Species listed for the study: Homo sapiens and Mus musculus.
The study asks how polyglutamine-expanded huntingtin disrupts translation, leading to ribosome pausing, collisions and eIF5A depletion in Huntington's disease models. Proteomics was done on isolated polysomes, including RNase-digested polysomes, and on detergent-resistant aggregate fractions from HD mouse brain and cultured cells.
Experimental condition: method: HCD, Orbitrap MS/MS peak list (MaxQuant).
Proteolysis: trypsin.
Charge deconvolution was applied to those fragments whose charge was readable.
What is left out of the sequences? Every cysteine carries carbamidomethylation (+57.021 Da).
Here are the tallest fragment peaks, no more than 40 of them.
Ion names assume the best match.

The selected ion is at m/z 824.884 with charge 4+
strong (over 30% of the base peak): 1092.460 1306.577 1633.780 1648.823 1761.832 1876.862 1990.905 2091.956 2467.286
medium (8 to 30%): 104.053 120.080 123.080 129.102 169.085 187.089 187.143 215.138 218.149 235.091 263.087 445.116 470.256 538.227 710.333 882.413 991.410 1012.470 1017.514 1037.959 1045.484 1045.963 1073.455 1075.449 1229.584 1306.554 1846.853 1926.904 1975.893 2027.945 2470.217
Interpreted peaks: y2 +AK at 218.15, y12^2 at 710.33, y14 +TI at 1633.78, y16 +GA at 1761.83, y17 +D at 1876.86, y18 +N at 1990.91, y19 +T at 2091.96, b2 +MM at 263.09, b9 at 991.41, b10 +T at 1092.46, b12 +IT at 1306.58, y1-H2O at 129.10, y18-CH4SO at 1926.90, y19-CH4SO at 2027.95, y19-NH3^2 at 1037.96, b10-NH3 at 1075.45, b10-NH3^2 at 538.23, a2 at 235.09, TI-CO internal at 187.14, TI internal at 215.14, Imm-M at 104.05
Best match: MMVDKDGDVTITNDGATILSM(+15.99)M(+15.99)DVDHQIAK
Reliability: probable
Lower-ranked matches: none found
Mods: oxidation on M21 and oxidation on M22; Share of listed intensity explained: 62%; Cleavages seen: 10 of 29; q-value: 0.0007; Source protein: T-complex protein 1 subunit epsilon (Cct5, P80316); Residues the ladder does not order: V3-V9, G15-A16, T17-I18, L19-I28, A29-K30